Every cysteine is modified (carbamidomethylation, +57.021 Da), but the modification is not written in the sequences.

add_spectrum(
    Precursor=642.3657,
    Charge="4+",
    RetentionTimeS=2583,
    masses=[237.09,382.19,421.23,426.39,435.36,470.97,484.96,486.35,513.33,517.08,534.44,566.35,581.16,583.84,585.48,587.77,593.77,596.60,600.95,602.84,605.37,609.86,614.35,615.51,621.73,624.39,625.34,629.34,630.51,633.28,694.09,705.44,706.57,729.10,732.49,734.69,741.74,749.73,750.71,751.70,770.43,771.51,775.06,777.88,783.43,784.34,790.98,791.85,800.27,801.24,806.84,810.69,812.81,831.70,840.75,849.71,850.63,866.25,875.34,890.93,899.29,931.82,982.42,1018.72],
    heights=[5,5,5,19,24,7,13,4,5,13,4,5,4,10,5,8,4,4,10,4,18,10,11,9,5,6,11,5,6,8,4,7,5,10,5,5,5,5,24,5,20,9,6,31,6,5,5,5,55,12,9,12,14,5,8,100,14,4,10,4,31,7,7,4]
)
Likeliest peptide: HVYLEKVVVLRPDLSLTKNTEL
ID confidence: 0.99
Modifications: none; Monoisotopic mass: 2565.4530 Da; Share of listed intensity explained: 60%; Backbone bonds with an ion: 13 of 21; Protein match: Chorismate mutase AroH (aroH, P19080); Protein positions: 106-127; Species: Bacillus subtilis; Residues the ladder does not order: Y3-L4, E5-K6, R11-D13, T17-E21
Matched peaks:
705.44 y6
694.09 y12++
750.71 y13++
800.27 y14++
849.71 y15++
899.29 y16++
777.88 y20+++
810.69 y21+++
237.09 b2
513.33 b4
770.43 b6
435.36 b7++
484.96 b8++
775.06 b13++
517.08 b13+++
831.70 b14++
875.34 b15++
583.84 b15+++
812.81 b21+++
382.19 b3-H2O
624.39 b5-H2O
614.35 a5
771.51 b6 iso1

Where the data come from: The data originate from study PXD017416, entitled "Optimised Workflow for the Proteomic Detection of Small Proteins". organism=Bacillus subtilis subsp. subtilis str. 168. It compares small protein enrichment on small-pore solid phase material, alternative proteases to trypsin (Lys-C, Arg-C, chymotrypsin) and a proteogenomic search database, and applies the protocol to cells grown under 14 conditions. Digestion enzyme: trypsin. For these spectra the fragmentation method was CID. Fragments were measured at unit resolution, so match them within 0.5 m/z.